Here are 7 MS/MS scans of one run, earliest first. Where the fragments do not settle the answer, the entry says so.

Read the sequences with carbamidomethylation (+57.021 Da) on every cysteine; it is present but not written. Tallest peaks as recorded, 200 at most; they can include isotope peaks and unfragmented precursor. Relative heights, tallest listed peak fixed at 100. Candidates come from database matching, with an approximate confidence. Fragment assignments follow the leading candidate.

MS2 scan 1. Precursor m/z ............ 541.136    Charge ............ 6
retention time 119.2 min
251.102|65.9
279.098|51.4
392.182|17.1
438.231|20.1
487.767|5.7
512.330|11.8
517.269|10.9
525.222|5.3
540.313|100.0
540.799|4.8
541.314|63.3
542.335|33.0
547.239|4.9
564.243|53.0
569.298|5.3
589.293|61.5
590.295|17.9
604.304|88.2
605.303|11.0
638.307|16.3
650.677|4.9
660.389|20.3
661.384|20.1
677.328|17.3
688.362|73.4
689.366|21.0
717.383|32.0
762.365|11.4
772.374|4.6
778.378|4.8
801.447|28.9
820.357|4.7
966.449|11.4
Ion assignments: y5 547.239 | y7 +SK 762.365 | y8++ +L 438.231 | y9++ +V 487.767 | y10++ +Y 569.298
Possible peptides:
* GQVLVKPGSVKPHTKFTAEVYVLSKEEGGR with an M+1 precursor (confidence 0.60)
Measured neutral mass: 3240.772 Da (M+1 peak)

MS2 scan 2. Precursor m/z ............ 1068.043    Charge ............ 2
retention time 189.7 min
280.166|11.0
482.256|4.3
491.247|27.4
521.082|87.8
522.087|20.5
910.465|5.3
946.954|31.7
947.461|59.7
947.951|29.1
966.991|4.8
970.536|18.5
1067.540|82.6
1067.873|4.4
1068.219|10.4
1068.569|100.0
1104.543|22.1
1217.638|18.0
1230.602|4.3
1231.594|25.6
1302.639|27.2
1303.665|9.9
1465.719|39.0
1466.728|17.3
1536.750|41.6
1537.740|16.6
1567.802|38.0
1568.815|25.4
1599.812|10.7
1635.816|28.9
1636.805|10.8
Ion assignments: y5 491.247 | y12 1231.594 | y13 +A 1302.639 | y14 +Y 1465.719 | y15 +A 1536.750 | y16 +V 1635.816 | y19++ +PSI 966.991 | b5-H2O 482.256 | y14 isotope 1466.728
Possible peptides:
* TTPSIVAYANDGEILVGQ(+0.98)SAK (confidence 0.80)
Measured neutral mass: 2134.071 Da

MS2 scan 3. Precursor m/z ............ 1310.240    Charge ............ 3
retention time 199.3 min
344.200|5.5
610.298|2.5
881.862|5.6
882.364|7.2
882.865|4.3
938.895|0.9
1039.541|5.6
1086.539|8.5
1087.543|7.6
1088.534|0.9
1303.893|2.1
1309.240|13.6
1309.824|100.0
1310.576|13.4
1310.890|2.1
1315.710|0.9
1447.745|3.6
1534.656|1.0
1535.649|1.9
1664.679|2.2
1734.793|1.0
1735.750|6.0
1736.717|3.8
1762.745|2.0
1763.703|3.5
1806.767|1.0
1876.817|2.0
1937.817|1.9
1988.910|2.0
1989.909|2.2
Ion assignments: y5 610.298 | y9 1086.539 | y16 1937.817 | b3 +MVI 344.200 | b15 1762.745 | b15++ 881.862 | b17 +II 1988.910 | parent+++ 1309.240 | b15++ isotope 882.364 | b15++ 2nd isotope 882.865 | y9 isotope 1087.543 | b17 isotope 1989.909
Possible peptides:
* MVILMDDEDRENEGDIIM(+15.99)AAECCLPEHINFMAK with an M+3 precursor (confidence 0.40)
* MVILMDDEDREN(+0.98)EGDIIMAAECCLPEHINFM(+15.99)AK with an M+2 precursor (confidence 0.15)
Measured neutral mass: 3927.698 Da (M+3 peak)

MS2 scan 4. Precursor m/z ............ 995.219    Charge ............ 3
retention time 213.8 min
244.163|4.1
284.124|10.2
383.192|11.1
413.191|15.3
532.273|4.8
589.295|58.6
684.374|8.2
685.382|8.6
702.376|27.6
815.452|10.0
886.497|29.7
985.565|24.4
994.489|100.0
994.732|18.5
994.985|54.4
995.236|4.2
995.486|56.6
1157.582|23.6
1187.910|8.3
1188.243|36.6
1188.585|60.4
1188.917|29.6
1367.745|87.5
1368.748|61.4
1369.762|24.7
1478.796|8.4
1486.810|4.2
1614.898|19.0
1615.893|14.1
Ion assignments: y6 532.273 | y7 +G 589.295 | y8 +I 702.376 | y9 +I 815.452 | y10 +A 886.497 | y11 +V 985.565 | y15 1367.745 | y15++ 684.374 | b14 1486.810 | b15 +Q 1614.898 | y16-NH3 1478.796 | b13-H2O++ 685.382 | internal PGE 284.124 | internal PGEV 383.192 | y15 isotope 1368.748 | y15 2nd isotope 1369.762 | b15 isotope 1615.893
Possible peptides:
* FKGQTVLNGIDLTVQPGEVVAIIGPSGSGK with an M+2 precursor (confidence 0.85)
Protein match: Sulfur compound ABC transporter-ATP-binding subunit (sctC, Q88RA8)
Residues: 11-40
Measured neutral mass: 2982.635 Da (M+2 peak)

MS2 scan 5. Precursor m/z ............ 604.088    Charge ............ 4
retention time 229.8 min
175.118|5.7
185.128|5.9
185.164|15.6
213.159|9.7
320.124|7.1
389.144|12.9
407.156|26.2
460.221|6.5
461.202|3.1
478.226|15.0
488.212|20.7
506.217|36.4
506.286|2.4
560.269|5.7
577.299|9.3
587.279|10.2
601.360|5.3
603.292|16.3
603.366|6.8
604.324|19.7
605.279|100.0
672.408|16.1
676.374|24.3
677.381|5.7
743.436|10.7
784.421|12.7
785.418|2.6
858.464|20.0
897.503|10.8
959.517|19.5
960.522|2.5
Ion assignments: y5 601.360 | y6 +A 672.408 | y7 +A 743.436 | y8 +D 858.464 | y9 +T 959.517 | b2 +VL 213.159 | b8 784.421 | b9 +I 897.503 | a2 185.164 | b8 isotope 785.418 | y9 isotope 960.522
Possible peptides:
* VLAESGLNIIAATSLTDAAQQVVK with an M+1 precursor (confidence 0.90)
Protein match: Succinate--CoA ligase [ADP-forming] subunit beta (sucC, Q88FB2)
Residues: 360-383
Measured neutral mass: 2412.323 Da (M+1 peak)

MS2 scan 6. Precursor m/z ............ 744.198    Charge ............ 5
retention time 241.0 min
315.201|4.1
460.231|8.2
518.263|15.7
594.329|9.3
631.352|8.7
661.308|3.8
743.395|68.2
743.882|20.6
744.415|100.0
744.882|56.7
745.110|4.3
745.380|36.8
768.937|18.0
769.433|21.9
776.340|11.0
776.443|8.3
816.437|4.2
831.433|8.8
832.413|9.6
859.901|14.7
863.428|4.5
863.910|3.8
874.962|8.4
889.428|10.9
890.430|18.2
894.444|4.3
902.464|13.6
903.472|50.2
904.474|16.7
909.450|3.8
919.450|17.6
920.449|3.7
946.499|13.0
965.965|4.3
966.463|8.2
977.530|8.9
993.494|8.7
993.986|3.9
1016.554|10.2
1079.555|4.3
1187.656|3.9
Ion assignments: y3 +APK 315.201 | y8 816.437 | y9 +S 903.472 | y10 +I 1016.554 | y16++ 768.937 | b7 894.444 | b16++ 863.428 | y16++ isotope 769.433 | y9 isotope 904.474
Possible peptides:
* IQCEHLLLATGSSSVELPMLPLGGPVISSTEALAPK with an M+1 precursor (confidence 0.60)
Measured neutral mass: 3715.954 Da (M+1 peak)

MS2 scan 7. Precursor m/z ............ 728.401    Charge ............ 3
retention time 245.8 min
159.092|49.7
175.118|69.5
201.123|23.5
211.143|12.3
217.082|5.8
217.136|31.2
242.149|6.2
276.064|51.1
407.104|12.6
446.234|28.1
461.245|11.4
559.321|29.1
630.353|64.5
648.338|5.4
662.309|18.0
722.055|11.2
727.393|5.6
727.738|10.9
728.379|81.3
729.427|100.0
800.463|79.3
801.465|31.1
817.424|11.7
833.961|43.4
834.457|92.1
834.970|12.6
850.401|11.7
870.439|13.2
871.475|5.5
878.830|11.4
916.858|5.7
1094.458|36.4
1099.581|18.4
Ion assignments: y1 +R 175.118 | y4 +GVD 446.234 | y5 +L 559.321 | y6 +A 630.353 | y8 +GL 800.463 | y11 +NNA 1099.581 | parent-NH3+++ 722.055 | internal AGL 242.149 | y8 isotope 801.465
Possible peptides:
* EASLQIDLLVNNAGLALGVDR with an M+2 precursor (confidence 0.90)
Protein match: NADP-dependent dehydrogenase HI_1430 (PP_0488, Q88QK2)
Residues: 71-91
Measured neutral mass: 2182.181 Da (M+2 peak)

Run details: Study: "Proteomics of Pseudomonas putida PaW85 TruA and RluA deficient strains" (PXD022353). Organism of origin: Pseudomonas putida KT2440. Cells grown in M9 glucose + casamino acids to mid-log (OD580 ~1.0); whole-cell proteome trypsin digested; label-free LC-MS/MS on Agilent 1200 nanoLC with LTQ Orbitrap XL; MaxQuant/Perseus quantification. Recorded for this sample: strain: PaW85 (KT2440 isogenic); material: whole cells; genotype: truA deletion; medium: M9 glucose + casamino acids; time: mid-log phase. The peptides come from proteins digested with trypsin. What were the spectra measured on? LTQ Orbitrap XL.